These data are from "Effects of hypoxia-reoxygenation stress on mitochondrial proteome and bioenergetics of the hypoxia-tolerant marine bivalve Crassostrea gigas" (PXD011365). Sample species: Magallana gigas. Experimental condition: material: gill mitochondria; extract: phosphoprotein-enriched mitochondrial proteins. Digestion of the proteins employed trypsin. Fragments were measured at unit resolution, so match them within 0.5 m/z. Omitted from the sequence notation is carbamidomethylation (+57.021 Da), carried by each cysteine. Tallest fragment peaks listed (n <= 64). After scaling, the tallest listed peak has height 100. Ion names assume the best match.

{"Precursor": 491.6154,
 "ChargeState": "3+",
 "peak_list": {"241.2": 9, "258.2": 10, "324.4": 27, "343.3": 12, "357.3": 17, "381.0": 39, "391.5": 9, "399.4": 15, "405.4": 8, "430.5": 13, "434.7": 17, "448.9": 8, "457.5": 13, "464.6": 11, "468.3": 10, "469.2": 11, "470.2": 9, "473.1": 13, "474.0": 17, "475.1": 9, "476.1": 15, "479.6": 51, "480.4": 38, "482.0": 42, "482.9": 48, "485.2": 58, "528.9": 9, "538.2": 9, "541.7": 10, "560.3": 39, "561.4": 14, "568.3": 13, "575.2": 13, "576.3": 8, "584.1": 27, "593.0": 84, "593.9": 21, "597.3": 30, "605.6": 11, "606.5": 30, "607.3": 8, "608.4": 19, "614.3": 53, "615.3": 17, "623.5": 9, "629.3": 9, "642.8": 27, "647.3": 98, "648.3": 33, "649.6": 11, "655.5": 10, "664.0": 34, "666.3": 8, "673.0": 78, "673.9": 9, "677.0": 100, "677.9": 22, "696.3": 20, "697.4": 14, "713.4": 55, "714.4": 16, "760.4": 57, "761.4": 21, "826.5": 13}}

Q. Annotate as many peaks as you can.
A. y5 (560.3), y6 (647.3), y6^2 (324.4), y7 (760.4), y7^2 (381.0), y8^2 (430.5), y11^2 (608.4), y12^2 (673.0), b2 (258.2), b4 (485.2), b5 (614.3), b6 (713.4), b6^2 (357.3), b7 (826.5), b8^2 (457.5), b12^2 (664.0), b5-NH3 (597.3), y5+i (561.4), b5+i (615.3), y6+i (648.3), b6+i (714.4), y7+i (761.4)

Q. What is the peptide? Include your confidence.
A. {"KELNEVLSGDKIK": "99%"}

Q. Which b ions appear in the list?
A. b2, b4, b5, b6, b7, b8 and b12.

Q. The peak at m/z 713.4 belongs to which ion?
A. The signal at m/z 713.4 corresponds to b6, namely the first 6 residues (KELNEV), charge 1+.